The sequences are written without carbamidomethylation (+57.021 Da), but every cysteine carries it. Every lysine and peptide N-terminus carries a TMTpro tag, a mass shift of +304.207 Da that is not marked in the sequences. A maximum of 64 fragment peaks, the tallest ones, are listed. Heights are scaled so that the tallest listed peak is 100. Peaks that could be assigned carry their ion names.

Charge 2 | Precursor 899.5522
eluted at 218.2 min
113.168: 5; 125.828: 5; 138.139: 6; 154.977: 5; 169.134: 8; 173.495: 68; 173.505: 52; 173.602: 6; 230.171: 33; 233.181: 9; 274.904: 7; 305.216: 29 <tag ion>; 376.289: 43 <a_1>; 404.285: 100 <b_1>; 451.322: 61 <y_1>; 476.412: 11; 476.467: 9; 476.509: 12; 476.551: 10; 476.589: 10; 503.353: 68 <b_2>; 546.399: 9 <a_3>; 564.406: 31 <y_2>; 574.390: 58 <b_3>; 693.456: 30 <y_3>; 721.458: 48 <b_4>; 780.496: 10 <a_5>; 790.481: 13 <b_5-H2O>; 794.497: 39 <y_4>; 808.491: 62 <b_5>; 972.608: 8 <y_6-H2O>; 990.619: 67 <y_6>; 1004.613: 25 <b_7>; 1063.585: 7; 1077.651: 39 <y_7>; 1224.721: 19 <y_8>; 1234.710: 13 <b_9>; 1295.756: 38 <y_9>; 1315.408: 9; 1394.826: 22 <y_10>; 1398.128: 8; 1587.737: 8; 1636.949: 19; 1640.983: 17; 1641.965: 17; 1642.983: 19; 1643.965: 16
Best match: VVAFSPVTELK - 0.99
Theoretical neutral mass: 1797.0897 Da
Backbone bonds with an ion: 9 of 10
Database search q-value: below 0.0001
Organism: Mus musculus
Precursor neutral mass: 1797.090 Da
Residues the ladder does not order: P6-V7

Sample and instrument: Sample from Mus musculus. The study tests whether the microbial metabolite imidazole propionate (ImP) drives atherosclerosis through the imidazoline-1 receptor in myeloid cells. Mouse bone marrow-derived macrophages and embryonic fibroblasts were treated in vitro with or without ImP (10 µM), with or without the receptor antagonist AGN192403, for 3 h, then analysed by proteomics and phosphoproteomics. The digestion used trypsin. Mass spectrometer Orbitrap Fusion, fragmentation HCD.